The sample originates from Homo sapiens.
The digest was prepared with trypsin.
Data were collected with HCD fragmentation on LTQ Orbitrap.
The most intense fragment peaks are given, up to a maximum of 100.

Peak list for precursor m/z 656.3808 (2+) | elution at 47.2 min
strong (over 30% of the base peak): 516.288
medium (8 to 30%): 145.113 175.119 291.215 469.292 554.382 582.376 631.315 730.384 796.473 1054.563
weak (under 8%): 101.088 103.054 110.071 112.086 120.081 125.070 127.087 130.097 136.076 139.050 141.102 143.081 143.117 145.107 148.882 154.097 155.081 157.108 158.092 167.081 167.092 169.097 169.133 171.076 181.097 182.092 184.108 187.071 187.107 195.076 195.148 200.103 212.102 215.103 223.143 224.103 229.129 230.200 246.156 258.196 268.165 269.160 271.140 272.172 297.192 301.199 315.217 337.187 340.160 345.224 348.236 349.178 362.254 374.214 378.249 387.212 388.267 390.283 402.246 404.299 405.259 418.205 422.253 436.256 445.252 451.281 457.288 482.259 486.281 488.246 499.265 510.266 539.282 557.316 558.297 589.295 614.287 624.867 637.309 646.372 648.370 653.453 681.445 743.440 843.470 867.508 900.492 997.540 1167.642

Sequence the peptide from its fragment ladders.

The precursor ion (m/z 656.3808, charge 2+) has a neutral mass of 1310.747 Da.

We read the y series from the C-terminus, starting from water plus a proton (19.018):
y1 175.119: +156.101 = R
y2 246.156: +71.037 = A
y3 374.214: +128.058 = Q
y4 445.252: +71.038 = A
y5 516.288: +71.036 = A
y6 631.315: +115.027 = D
y7 730.384: +99.069 = V
y8 843.470: +113.086 = L/I
y9 900.492: +57.022 = G
y10 997.540: +97.048 = P
y11 1054.563: +57.023 = G
From the final y ion to the full peptide (MH+): 257.19 = L/I with the terminal +144.10

b ions read from the N-terminal end; the starting point is a proton (1.007):
b1 258.196: +257.189 = L/I with the terminal +144.10
b2 315.217: +57.021 = G
b4 469.292: +154.075 = perhaps G + P (order unknown)
b5 582.376: +113.084 = L/I
b6 681.445: +99.069 = V
b7 796.473: +115.028 = D
b8 867.508: +71.035 = A

The assignment is (itraq4)-LGPGLVDAAQAR, and calculation gives its mass as 1310.743 Da. These steps cannot tell L from I.

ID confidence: confident
Annotated peaks:
175.119: y1
246.156: y2
374.214: y3
445.252: y4
516.288: y5
631.315: y6
730.384: y7
843.470: y8
900.492: y9
997.540: y10
1054.563: y11
258.196: b1
315.217: b2
469.292: b4
582.376: b5
681.445: b6
796.473: b7
867.508: b8
157.108: y1-18
158.092: y1-17
229.129: y2-17
614.287: y6-17
451.281: b4-18
230.200: a1
554.382: a5
127.087: int(GP-28)
143.081: int(AA)
155.081: int(GP)
187.071: int(DA)
187.107: int(VD-28)
200.103: int(AQ)
212.102: int(GPG)
215.103: int(VD)
268.165: int(PGL)
271.140: int(AAQ)
482.259: int(PGLVD)
112.086: imm. R-17